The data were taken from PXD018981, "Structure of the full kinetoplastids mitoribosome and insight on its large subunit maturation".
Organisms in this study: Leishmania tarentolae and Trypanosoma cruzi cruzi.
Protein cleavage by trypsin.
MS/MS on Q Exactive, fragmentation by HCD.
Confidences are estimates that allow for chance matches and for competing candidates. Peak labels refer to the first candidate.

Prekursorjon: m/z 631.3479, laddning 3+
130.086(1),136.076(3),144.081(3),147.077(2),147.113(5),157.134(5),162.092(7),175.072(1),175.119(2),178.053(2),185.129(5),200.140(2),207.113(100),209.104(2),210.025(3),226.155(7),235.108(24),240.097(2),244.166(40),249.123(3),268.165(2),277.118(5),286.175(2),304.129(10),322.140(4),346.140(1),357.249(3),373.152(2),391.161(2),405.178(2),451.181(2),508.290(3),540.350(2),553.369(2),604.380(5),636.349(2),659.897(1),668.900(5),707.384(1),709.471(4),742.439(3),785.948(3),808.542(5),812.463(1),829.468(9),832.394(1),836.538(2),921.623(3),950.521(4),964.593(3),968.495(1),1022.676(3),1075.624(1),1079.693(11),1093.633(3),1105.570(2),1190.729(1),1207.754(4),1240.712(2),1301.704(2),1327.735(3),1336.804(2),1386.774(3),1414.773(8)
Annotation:
  207.113 a2
  244.166 y2
  235.108 b2
  1079.693 y10
  304.129 b3-H2O
  829.468 y15^2+
  226.155 y2-H2O
  668.900 y12^2+
  808.542 y7
  147.113 y1
  604.380 y11^2+
  277.118 internal FE
  322.140 b3
  1207.754 y11
  709.471 y6
  742.439 y13^2+
  921.623 y8
  357.249 y3
  785.948 y14^2+
  1022.676 y9
  249.123 internal FE-CO
  451.181 internal SSFE
  553.369 y5
  391.161 b4-H2O
  1336.804 y12
  147.077 internal SS-CO
  540.350 y10^2+
  405.178 internal FEQ
  175.072 internal SS
  130.086 y1-NH3
  1190.729 y11-NH3
  659.897 y12-H2O^2+
Peptide call: SFSSFEQGTLVRPVLPK
How sure: very high
Mods: none
Elemental formula: C87H138N22O25
Error: +0.8 ppm
Intensity explained: 76%
Backbone bonds with an ion: 14 of 16
From protein: Uncharacterized protein (LtaPh_2800100, A0A640KJM6)
Species: Leishmania tarentolae
Residues the ladder does not order: S1-F2, P13-V14